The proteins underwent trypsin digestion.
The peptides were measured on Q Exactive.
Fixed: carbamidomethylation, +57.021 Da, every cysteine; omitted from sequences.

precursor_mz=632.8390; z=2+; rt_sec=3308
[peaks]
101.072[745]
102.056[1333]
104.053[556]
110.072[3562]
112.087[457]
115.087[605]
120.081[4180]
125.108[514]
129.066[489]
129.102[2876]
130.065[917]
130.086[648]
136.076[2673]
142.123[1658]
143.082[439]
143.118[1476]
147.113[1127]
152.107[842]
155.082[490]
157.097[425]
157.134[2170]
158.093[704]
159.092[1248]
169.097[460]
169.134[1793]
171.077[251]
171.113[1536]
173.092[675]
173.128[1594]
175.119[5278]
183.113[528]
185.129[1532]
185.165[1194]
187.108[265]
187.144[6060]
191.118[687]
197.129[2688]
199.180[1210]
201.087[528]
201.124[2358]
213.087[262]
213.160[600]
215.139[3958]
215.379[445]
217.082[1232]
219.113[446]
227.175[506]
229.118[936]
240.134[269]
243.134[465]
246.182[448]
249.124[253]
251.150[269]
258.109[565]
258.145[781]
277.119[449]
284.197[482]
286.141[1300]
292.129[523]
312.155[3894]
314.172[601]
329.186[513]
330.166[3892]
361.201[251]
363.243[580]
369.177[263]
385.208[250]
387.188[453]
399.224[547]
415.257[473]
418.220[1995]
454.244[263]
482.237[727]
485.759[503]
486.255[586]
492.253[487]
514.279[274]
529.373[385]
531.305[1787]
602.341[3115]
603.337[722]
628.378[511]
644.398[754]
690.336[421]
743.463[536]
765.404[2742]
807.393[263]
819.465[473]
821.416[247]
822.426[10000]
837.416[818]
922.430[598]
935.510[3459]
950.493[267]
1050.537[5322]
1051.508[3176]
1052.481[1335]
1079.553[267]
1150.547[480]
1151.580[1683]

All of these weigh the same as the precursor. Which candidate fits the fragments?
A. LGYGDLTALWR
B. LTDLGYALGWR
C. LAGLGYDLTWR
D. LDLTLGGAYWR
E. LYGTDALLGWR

Candidate B: LTDLGYALGWR.

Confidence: 99%
What each peak is:
112.087	imm R-NH3
136.076	imm Y
143.118	int LG-CO
157.134	int AL-CO
158.093	y1-NH3
159.092	imm W
171.113	int LG
175.119	y1
185.129	int AL
187.144	a2
197.129	b2-H2O
201.124	int DL-CO
215.139	b2
217.082	int TD
229.118	int DL
286.141	int DLG
292.129	int GYA
312.155	b3-H2O
330.166	b3
361.201	y2
387.188	int TDLG
418.220	y3
514.279	y4-NH3
531.305	y4
602.341	y5
765.404	y6
822.426	y7
935.510	y8
1050.537	y9
1151.580	y10